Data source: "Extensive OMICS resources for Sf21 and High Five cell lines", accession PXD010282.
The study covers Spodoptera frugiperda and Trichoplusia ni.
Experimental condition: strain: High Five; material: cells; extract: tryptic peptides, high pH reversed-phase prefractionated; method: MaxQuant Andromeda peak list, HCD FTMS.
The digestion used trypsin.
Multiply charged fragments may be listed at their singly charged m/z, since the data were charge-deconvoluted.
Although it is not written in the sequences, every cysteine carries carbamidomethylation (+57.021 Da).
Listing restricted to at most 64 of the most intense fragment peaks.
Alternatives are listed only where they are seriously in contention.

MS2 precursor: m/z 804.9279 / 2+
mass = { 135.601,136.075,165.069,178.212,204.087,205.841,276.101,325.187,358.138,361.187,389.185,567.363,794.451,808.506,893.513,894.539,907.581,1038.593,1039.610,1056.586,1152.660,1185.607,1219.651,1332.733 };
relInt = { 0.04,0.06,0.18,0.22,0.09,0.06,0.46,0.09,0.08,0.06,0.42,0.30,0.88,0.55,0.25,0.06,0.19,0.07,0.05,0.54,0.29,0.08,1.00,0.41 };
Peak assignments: 567.363 = y5; 808.506 = y8 +GAI; 907.581 = y9 +V; 1152.660 = y11 +NM; 358.138 = b3 +ENN
What it could be:
- ENNVNMVGAIPPVVR	high, 90%
Monoisotopic mass: 1607.8454 Da; Precursor mass error: -2.6 ppm; Cleavages seen: 5 of 14; Measured neutral mass: 1607.841 Da; Order not fixed by the main ion series: E1-N3, N5-M6, G8-I10, P11-R15